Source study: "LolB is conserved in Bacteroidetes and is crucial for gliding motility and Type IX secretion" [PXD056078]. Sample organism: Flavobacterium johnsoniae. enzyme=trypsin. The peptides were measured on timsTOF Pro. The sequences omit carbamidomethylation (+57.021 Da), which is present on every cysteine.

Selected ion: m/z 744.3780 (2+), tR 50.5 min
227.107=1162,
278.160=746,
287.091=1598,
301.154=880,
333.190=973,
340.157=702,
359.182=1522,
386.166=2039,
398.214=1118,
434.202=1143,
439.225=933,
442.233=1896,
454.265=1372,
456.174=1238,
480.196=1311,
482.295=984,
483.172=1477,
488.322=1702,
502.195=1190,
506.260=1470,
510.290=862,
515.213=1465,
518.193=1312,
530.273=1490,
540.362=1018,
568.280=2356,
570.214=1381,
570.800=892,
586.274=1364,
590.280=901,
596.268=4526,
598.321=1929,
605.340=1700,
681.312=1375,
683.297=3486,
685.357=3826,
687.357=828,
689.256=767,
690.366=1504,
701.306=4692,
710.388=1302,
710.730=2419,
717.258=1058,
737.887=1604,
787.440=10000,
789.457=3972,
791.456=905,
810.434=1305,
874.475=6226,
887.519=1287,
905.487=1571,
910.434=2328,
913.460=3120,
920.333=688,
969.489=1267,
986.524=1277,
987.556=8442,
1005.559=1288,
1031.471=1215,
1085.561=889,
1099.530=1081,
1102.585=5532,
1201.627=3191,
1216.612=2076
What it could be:
  GDGGVDLSPIADLMK, probability 90%
Modified residues: none
Molecular formula: C63H106N16O23S
Calculated monoisotopic mass: 1486.7337 Da
Precursor error: +5.2 ppm
Intensity explained: 40%
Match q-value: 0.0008
Cleavage: one end was not made by the enzyme
Peaks accounted for:
227.107=1162 = unassigned,
278.160=746 = unassigned,
287.091=1598 = unassigned,
301.154=880 = unassigned,
333.190=973 = unassigned,
340.157=702 = unassigned,
359.182=1522 = unassigned,
386.166=2039 = b5,
398.214=1118 = unassigned,
434.202=1143 = unassigned,
439.225=933 = unassigned,
442.233=1896 = unassigned,
454.265=1372 = unassigned,
456.174=1238 = unassigned,
480.196=1311 = unassigned,
482.295=984 = unassigned,
483.172=1477 = unassigned,
488.322=1702 = unassigned,
502.195=1190 = unassigned,
506.260=1470 = y4,
510.290=862 = internal PIADL,
515.213=1465 = unassigned,
518.193=1312 = unassigned,
530.273=1490 = unassigned,
540.362=1018 = unassigned,
568.280=2356 = unassigned,
570.214=1381 = unassigned,
570.800=892 = unassigned,
586.274=1364 = unassigned,
590.280=901 = unassigned,
596.268=4526 = b7-H2O,
598.321=1929 = unassigned,
605.340=1700 = unassigned,
681.312=1375 = unassigned,
683.297=3486 = b8-H2O,
685.357=3826 = unassigned,
687.357=828 = unassigned,
689.256=767 = unassigned,
690.366=1504 = unassigned,
701.306=4692 = b8,
710.388=1302 = unassigned,
710.730=2419 = unassigned,
717.258=1058 = unassigned,
737.887=1604 = unassigned,
787.440=10000 = y7,
789.457=3972 = unassigned,
791.456=905 = unassigned,
810.434=1305 = unassigned,
874.475=6226 = y8,
887.519=1287 = unassigned,
905.487=1571 = unassigned,
910.434=2328 = unassigned,
913.460=3120 = unassigned,
920.333=688 = unassigned,
969.489=1267 = unassigned,
986.524=1277 = unassigned,
987.556=8442 = y9,
1005.559=1288 = unassigned,
1031.471=1215 = unassigned,
1085.561=889 = y10-NH3,
1099.530=1081 = unassigned,
1102.585=5532 = y10,
1201.627=3191 = y11,
1216.612=2076 = unassigned